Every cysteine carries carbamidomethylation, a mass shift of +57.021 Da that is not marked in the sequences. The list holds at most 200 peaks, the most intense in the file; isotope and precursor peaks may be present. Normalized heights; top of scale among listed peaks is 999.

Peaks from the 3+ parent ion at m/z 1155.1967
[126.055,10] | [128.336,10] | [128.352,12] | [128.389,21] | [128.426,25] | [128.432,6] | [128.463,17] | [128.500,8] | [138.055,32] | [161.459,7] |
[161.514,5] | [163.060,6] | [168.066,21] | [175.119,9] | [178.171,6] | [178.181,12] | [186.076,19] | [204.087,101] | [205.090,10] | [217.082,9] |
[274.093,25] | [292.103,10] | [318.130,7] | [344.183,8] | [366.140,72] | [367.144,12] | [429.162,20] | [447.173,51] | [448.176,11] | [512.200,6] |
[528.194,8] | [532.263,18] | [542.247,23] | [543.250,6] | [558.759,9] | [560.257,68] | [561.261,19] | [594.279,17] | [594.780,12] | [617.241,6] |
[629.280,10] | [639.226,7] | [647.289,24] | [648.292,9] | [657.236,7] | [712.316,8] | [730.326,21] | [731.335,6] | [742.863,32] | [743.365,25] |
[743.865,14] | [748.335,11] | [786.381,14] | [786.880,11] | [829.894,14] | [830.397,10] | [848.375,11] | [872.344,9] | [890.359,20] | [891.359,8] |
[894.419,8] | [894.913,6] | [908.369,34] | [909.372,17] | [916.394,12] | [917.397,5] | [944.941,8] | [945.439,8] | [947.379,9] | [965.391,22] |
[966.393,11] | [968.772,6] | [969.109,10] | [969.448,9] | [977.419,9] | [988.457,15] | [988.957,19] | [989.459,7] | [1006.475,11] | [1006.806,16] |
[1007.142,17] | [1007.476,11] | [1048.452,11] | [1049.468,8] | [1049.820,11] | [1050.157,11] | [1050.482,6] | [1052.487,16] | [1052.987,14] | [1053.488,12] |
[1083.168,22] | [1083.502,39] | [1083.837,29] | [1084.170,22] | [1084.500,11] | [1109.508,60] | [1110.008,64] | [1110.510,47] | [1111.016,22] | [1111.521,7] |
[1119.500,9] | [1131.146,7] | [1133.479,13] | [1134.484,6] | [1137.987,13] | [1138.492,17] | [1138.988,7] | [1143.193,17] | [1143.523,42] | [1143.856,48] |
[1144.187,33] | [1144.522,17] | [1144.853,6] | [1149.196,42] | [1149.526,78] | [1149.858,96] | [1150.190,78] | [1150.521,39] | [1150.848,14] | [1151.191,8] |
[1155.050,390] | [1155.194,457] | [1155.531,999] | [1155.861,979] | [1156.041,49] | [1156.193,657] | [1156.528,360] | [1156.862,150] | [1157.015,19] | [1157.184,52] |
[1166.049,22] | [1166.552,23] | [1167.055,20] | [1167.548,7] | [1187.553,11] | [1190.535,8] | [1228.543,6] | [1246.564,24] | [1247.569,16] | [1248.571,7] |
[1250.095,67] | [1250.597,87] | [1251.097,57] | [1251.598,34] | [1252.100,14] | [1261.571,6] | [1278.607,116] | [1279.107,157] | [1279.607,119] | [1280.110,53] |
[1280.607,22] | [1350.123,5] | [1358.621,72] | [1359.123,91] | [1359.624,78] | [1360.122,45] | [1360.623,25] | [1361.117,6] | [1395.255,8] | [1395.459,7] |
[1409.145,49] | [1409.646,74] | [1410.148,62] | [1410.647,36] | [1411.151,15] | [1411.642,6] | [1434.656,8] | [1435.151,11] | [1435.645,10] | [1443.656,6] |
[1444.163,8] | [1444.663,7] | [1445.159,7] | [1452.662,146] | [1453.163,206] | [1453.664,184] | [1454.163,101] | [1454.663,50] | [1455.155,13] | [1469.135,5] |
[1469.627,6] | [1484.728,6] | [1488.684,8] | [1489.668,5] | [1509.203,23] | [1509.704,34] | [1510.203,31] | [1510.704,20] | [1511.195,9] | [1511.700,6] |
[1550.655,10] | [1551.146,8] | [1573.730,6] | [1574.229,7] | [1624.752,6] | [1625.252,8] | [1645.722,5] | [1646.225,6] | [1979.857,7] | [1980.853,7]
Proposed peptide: SETEISTCGPALNQSTESSPSIATVCHSEEVR
Est. probability: 99%
Calculated mass: 3462.5515 Da
Explained intensity: 75%
Cleavages seen: 21 of 31
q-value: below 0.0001
Source protein: E3 ubiquitin-protein ligase Praja-2 (Pja2, Q80U04)
Position in protein: 98-129
Organism: Mus musculus
Residues the ladder does not order: S1-E2, P10-A11, P20-I22, T24-V25, C26-V31
Annotation:
175.119  y1
916.394  y7
558.759  y9 2+
1187.553  y10
594.279  y10 2+
1484.728  y13
742.863  y13 2+
786.381  y14 2+
829.894  y15 2+
894.419  y16 2+
944.941  y17 2+
988.457  y18 2+
1052.487  y19 2+
1109.508  y20 2+
1166.049  y21 2+
1250.095  y23 2+
1278.607  y24 2+
1358.621  y25 2+
1409.145  y26 2+
1452.662  y27 2+
1509.203  y28 2+
1573.730  y29 2+
1083.168  y30 3+
217.082  b2
318.130  b3
447.173  b4
560.257  b5
647.289  b6
748.335  b7
908.369  b8
965.391  b9
1133.479  b11
1246.564  b12
1979.857  b19
1443.656  y27-H2O 2+
429.162  b4-H2O
542.247  b5-H2O
629.280  b6-H2O
730.326  b7-H2O
890.359  b8-H2O
947.379  b9-H2O
1228.543  b12-H2O
532.263  a5
1149.196  p-H2O 3+
1155.194  p 3+
344.183  int. TEI
448.176  b4 13C
543.250  b5-H2O 13C
561.261  b5 13C
594.780  y10 2+ 13C
648.292  b6 13C
731.335  b7-H2O 13C
743.365  y13 2+ 13C
743.865  y13 2+ 13C2
786.880  y14 2+ 13C
830.397  y15 2+ 13C
891.359  b8-H2O 13C
894.913  y16 2+ 13C
909.372  b8 13C
917.397  y7 13C
945.439  y17 2+ 13C
966.393  b9 13C
988.957  y18 2+ 13C
989.459  y18 2+ 13C2
1052.987  y19 2+ 13C
1053.488  y19 2+ 13C2
1083.502  y30 3+ 13C
1083.837  y30 3+ 13C2
1084.170  y30 3+ 13C3
1110.008  y20 2+ 13C
1110.510  y20 2+ 13C2
1111.016  y20 2+ 13C3
1134.484  b11 13C
1149.526  p-H2O 3+ 13C
1149.858  p-H2O 3+ 13C2
1150.190  p-H2O 3+ 13C3
1155.531  p 3+ 13C
1155.861  p 3+ 13C2
1156.193  p 3+ 13C3
1166.552  y21 2+ 13C
1167.055  y21 2+ 13C2
1167.548  y21 2+ 13C3
1247.569  b12 13C
1248.571  b12 13C2
1250.597  y23 2+ 13C
1251.097  y23 2+ 13C2
1251.598  y23 2+ 13C3
1279.107  y24 2+ 13C
1279.607  y24 2+ 13C2
1280.110  y24 2+ 13C3
1359.123  y25 2+ 13C
1359.624  y25 2+ 13C2
1360.122  y25 2+ 13C3
1409.646  y26 2+ 13C
1410.148  y26 2+ 13C2
1410.647  y26 2+ 13C3
1444.163  y27-H2O 2+ 13C
1444.663  y27-H2O 2+ 13C2
1445.159  y27-H2O 2+ 13C3
1453.163  y27 2+ 13C
1453.664  y27 2+ 13C2
1454.163  y27 2+ 13C3
1509.704  y28 2+ 13C
1510.203  y28 2+ 13C2
1510.704  y28 2+ 13C3
1574.229  y29 2+ 13C
1980.853  b19 13C

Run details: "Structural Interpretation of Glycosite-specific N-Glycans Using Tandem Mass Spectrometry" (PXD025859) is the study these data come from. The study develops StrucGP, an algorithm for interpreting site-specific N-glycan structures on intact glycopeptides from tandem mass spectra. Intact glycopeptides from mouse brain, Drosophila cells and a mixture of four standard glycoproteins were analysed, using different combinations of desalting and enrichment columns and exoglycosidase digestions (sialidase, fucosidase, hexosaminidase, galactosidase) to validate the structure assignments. The sample: organism: Mus musculus; material: brain; treatment: untreated; extract: MAX glycopeptide enrichment. The protease here was trypsin. Recorded with HCD fragmentation (instrument: Orbitrap Fusion Lumos).